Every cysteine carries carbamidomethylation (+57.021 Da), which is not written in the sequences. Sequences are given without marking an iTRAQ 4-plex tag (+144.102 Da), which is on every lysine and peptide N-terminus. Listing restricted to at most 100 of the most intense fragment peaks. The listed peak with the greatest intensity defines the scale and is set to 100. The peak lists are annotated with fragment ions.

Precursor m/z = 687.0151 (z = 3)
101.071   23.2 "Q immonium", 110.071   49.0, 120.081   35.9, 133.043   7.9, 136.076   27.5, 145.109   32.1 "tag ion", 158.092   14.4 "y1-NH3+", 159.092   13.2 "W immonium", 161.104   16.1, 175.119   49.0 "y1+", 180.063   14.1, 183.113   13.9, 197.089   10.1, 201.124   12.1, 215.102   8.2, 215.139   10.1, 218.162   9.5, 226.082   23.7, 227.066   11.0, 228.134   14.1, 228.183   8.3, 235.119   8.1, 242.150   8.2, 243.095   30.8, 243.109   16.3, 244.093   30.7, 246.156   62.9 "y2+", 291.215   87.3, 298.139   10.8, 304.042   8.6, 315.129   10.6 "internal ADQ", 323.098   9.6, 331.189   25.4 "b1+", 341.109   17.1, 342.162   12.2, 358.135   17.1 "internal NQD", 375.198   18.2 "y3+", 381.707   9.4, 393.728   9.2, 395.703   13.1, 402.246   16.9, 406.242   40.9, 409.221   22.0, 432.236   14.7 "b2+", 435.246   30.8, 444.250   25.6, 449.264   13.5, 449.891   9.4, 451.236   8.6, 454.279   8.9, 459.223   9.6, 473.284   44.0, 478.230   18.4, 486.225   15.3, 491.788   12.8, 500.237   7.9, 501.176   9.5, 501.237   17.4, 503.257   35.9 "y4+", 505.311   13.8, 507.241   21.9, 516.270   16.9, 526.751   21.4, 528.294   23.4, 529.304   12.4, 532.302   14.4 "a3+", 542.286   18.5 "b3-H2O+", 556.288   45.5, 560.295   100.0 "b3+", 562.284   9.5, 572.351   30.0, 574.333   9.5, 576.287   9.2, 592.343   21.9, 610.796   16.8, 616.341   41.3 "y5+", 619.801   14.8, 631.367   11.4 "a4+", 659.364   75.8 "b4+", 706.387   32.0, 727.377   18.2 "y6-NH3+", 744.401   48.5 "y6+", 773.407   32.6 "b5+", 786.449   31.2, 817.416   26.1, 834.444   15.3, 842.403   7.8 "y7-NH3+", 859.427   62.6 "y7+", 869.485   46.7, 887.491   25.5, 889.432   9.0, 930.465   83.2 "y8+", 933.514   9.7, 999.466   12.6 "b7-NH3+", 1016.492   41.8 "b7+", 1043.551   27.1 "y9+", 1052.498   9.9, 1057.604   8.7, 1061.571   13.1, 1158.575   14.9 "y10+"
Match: WTQVNQDLADQLQEAR, near certain
Molecular formula: C85[13C]3H139N26[15N]O30
Calculated mass: 2058.0252 Da
Precursor mass error: -0.8 ppm
Explained intensity: 41%
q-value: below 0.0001
Protein: Nesprin-2 (Syne2, Q6ZWQ0)
Protein's organism: Mus musculus

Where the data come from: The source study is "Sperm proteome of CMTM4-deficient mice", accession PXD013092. Organism(s): Mus musculus. Recorded for this sample: material: sperm; itraq mix: Cmtm4 knockout and wild type. Enzyme used for proteolysis: trypsin. Instrument | Q Exactive.